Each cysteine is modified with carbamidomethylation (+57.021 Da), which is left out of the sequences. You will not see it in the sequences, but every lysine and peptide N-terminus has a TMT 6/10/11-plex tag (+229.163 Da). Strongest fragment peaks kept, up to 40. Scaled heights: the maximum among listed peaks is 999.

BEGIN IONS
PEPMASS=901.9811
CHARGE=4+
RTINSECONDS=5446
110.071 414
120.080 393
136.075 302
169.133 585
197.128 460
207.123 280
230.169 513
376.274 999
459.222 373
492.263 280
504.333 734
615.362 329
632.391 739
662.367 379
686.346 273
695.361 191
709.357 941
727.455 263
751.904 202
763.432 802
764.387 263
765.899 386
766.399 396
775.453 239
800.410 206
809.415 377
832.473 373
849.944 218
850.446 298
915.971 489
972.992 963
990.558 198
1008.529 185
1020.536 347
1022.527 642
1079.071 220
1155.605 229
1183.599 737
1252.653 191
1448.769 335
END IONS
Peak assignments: 376.274 -> y1+, 972.992 -> b16++, 709.357 -> b11++, 763.432 -> y4+, 632.391 -> y3+, 1183.599 -> b9+, 504.333 -> y2+, 1022.527 -> b17++, 169.133 -> int PV-CO, 230.169 -> whole tag, 915.971 -> b15++, 197.128 -> int PV, 110.071 -> immonium H, 766.399 -> b12++ M+1, 120.080 -> immonium F, 765.899 -> b12++, 662.367 -> b4+, 809.415 -> b13++, 459.222 -> int PVFD, 832.473 -> b6+, 1020.536 -> b8+, 1448.769 -> y10+, 615.362 -> y3-NH3+, 136.075 -> immonium Y, 850.446 -> b14-H2O++ M+1, 492.263 -> b2+, 686.346 -> int PVFDNL, 775.453 -> b5+, 1155.605 -> a9+, 1079.071 -> b18++, 849.944 -> b14-H2O++, 800.410 -> b13-H2O++, 990.558 -> y6+, 1252.653 -> y8+
Proposed peptide: FDGILGMGYPHISVNNVLPVFDNLMQQK
Confidence in the match: firm, 99%
Formula: C159[13C]8H260N38[15N]2O44S2
Calculated monoisotopic mass: 3603.8988 Da
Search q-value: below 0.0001
Observed mass: 3603.895 Da
Order not shown by the fragments: F1-D2, G3-I4, M7-G8, P10-H11, V14-N15, P19-V20, F21-D22, N23-L24

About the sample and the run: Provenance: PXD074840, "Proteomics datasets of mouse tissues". Source species: Mus musculus. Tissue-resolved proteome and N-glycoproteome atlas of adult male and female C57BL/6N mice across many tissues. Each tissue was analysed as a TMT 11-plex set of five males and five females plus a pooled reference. Enzyme: trypsin. Mass spectrometer Orbitrap Exploris 240, fragmentation HCD.